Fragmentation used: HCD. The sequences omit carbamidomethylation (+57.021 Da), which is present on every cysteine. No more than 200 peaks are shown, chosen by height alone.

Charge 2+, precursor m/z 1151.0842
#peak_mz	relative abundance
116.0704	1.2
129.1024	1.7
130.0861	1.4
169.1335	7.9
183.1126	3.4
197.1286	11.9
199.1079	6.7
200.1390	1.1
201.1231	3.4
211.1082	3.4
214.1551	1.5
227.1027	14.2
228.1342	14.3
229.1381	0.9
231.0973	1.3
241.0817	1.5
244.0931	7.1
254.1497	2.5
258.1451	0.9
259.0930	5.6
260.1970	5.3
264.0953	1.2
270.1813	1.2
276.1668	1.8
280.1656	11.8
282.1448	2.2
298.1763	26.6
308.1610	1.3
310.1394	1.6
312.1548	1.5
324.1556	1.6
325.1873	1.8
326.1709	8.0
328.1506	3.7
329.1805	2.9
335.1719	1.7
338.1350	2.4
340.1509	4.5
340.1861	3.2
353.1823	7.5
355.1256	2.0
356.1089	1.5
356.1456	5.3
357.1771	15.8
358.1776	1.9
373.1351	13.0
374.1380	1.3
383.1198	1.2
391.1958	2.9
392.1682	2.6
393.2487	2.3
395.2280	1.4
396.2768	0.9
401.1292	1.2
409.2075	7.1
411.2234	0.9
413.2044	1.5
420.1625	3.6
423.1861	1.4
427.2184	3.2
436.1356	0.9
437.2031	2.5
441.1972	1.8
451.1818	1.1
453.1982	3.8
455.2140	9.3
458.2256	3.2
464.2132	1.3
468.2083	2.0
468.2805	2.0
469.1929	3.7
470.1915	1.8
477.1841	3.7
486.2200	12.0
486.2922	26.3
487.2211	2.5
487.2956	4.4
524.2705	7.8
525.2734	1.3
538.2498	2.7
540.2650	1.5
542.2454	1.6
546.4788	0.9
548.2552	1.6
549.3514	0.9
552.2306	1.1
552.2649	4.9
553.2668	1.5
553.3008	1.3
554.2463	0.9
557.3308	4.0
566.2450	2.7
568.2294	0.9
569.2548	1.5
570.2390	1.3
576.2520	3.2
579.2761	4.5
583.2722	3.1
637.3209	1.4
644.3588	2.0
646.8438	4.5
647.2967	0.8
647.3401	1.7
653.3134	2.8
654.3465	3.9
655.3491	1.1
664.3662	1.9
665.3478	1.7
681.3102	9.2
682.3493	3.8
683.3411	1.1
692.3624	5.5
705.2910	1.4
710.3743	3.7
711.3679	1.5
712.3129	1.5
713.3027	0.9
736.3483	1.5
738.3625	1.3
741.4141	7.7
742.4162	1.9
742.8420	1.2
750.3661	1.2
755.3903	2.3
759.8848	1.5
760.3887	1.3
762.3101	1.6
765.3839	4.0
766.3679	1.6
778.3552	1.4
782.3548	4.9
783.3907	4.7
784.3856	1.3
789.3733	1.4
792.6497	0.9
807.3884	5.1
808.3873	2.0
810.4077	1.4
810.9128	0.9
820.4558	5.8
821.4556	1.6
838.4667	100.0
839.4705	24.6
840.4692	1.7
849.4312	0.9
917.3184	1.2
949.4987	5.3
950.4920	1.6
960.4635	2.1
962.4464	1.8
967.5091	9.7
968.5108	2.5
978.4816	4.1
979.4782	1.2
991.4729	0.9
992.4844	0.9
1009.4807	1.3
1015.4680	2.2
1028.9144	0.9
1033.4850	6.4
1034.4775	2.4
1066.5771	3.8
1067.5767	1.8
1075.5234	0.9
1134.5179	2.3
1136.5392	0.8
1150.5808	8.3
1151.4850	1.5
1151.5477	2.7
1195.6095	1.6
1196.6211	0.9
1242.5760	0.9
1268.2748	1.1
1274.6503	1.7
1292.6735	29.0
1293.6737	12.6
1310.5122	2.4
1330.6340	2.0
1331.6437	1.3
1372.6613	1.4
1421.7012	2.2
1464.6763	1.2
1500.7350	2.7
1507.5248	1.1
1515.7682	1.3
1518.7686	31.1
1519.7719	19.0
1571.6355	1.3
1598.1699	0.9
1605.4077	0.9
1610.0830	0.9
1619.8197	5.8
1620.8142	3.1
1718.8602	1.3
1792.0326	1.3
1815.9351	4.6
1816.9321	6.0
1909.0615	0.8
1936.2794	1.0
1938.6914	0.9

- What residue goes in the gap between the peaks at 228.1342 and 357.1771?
  It works out to 129.0429, which fits glutamate (E) (residue mass 129.0426).

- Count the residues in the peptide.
  21 residues in total.

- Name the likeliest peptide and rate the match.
  LNEEPVTPEPEVEPPSAPELK [99%]

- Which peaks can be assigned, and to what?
  y1-H2O+ 129.10, y1-NH3+ 130.09, internal PV-CO 169.13, internal VT-H2O 183.11, internal PV 197.13, internal TP 199.11, a2+ 200.14, internal VT 201.12, b2-NH3+ 211.11, internal EP 227.10, b2+ 228.13, b2+ isotope 229.14, internal EE-CO 231.10, internal EE-H2O 241.08, internal NE 244.09, internal EE 259.09, y2+ 260.20, internal PVT-H2O 280.17, internal PPS 282.14, internal PVT 298.18, internal EPV-H2O 308.16, internal TPE-H2O 310.14, internal PEP 324.16, internal EPV 326.17, internal TPE 328.15, a3+ 329.18, internal EEP-H2O 338.14, b3-NH3+ 340.15, internal PEL 340.19, internal PPSA 353.18, internal NEE-H2O 355.13, internal EEP 356.15, b3+ 357.18, b3+ isotope 358.18, internal NEE 373.14, internal NEE isotope 374.14, internal PVTP 395.23, internal APEL 411.22, internal EPVT 427.22, internal PEPE 453.20, internal EEPV 455.21, a4+ 458.23, b4-H2O+ 468.21, y4-H2O+ 468.28, b4-NH3+ 469.19, internal NEEP 470.19, b4+ 486.22, y4+ 486.29, b4+ isotope 487.22, y4+ isotope 487.30, internal PVTPE 524.27, internal PVTPE isotope 525.27, internal PEPEV 552.26, internal PEPEV isotope 553.27, y5+ 557.33, b5-NH3+ 566.25, internal PPSAPE 579.28, b5+ 583.27, y6+ 644.36, y12++ 646.84, y12++ isotope 647.34, internal PEPEVE 681.31, y13++ 711.37, y7+ 741.41, y7+ isotope 742.42, a7+ 755.39, y14++ 759.88, y14++ isotope 760.39, b7-H2O+ 765.38, b7-NH3+ 766.37, b7+ 783.39, y15++ 810.41, y15++ isotope 810.91, y8-H2O+ 820.46, y8-H2O+ isotope 821.46, y8+ 838.47, y8+ isotope 839.47, y8+ 2nd isotope 840.47, y9-H2O+ 949.50, y9+ 967.51, y9+ isotope 968.51, b9-H2O+ 991.47, b9-H2O+ isotope 992.48, b9+ 1009.48, y10+ 1066.58, y10+ isotope 1067.58, y11+ 1195.61, y11+ isotope 1196.62, y12+ 1292.67, y12+ isotope 1293.67, y14+ 1518.77, y14+ isotope 1519.77, y15+ 1619.82, y15+ isotope 1620.81, y17+ 1815.94, y17+ isotope 1816.93

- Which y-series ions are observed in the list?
  y2, y4, y5, y6, y7, y8, y9, y10, y11, y12, y13, y14, y15 and y17.

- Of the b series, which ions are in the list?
  b2, b3, b4, b5, b7 and b9.